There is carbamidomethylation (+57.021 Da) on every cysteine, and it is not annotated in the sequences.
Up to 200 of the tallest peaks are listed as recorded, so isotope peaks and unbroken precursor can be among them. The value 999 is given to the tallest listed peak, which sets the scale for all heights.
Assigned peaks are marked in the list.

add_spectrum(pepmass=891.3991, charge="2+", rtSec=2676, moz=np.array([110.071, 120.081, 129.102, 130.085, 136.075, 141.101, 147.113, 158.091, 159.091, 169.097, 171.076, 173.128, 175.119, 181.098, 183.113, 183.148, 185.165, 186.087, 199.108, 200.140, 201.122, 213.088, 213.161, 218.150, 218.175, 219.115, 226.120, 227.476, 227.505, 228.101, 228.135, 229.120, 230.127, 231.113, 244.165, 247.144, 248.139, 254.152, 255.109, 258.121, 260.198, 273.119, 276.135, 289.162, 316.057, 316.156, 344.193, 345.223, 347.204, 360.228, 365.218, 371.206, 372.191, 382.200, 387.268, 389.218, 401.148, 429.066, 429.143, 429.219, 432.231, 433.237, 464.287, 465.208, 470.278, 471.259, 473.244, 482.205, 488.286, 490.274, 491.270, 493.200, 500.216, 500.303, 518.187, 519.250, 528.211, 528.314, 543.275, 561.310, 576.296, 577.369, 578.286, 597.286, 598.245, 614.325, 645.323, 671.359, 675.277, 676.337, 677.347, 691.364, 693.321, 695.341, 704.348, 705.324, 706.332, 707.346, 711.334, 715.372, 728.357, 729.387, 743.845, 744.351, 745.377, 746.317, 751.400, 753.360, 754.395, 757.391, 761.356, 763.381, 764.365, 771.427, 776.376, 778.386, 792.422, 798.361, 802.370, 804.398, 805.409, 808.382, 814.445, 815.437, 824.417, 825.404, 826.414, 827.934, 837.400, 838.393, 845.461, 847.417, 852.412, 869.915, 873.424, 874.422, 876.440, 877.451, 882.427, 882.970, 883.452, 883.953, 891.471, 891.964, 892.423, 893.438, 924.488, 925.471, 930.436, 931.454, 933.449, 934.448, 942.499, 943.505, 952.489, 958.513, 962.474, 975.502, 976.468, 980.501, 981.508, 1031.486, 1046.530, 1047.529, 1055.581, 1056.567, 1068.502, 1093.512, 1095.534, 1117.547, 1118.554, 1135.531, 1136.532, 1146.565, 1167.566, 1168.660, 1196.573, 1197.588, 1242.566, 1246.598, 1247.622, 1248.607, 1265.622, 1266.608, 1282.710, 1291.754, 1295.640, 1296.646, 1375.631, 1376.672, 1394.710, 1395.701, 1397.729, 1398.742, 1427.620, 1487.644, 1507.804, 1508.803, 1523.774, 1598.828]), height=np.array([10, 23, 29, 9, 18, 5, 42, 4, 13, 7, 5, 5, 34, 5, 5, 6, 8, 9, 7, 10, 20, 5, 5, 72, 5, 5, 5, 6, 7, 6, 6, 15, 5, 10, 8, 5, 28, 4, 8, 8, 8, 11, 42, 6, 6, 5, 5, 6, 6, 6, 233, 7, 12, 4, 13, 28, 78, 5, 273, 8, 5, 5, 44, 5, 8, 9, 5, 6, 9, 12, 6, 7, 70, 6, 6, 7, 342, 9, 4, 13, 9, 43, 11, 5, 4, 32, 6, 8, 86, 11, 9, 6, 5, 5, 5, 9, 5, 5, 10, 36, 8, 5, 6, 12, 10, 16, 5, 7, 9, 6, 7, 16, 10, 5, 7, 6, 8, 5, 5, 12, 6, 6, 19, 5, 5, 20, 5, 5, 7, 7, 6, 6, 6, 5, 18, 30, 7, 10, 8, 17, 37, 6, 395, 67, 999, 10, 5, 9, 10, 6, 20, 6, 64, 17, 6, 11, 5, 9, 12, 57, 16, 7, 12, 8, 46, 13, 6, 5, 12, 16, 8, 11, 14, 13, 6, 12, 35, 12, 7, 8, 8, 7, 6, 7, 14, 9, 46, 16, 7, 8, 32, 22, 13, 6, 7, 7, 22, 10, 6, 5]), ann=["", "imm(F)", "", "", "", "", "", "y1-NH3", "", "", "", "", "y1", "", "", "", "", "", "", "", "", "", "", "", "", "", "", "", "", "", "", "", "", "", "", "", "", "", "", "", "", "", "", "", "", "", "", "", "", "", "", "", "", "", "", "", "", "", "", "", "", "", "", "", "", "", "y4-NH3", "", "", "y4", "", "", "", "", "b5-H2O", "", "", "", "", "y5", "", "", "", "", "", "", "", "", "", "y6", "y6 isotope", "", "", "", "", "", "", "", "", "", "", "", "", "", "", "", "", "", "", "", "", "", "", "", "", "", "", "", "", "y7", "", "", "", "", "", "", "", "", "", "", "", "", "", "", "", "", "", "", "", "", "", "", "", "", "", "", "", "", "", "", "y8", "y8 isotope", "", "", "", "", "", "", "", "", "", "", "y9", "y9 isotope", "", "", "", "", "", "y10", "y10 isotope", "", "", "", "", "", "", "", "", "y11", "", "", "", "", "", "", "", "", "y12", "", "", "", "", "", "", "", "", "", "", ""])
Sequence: GDFSEEALEQDAPAFR
Estimated confidence: 0.90
Modified residues: none
Elemental formula: C77H112N20O29
Theoretical neutral mass: 1780.7904 Da
Error: -3.8 ppm
Matched intensity: 4%
Bond coverage: 10 of 15
Precursor neutral mass: 1780.784 Da
Order not fixed by the main ion series: G1-S4, P13-F15

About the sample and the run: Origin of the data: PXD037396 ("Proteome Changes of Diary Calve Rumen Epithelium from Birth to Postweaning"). The specimen is from Bos taurus. Sample details: strain: Holstein; material: rumen epithelium. Cleaved with trypsin. Instrument = Q Exactive HF; fragmentation = HCD.